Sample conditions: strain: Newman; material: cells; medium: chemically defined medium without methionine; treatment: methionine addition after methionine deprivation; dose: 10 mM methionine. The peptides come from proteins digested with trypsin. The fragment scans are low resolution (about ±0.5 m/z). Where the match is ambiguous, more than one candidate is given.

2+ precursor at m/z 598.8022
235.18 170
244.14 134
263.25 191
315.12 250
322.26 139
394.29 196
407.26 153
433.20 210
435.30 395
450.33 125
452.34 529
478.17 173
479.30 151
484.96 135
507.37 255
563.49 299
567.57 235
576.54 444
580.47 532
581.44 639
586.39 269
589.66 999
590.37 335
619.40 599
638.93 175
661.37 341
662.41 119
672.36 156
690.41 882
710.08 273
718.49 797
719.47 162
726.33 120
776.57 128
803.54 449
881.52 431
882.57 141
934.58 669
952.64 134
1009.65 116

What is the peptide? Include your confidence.
VYMIASVEER
Conf.: 0.99

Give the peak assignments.
235.18: a2+ | 263.25: b2+ | 394.29: b3+ | 433.20: y3+ | 507.37: b4+ | 589.66: parent-H2O++ | 619.40: y5+ | 690.41: y6+ | 803.54: y7+ | 934.58: y8+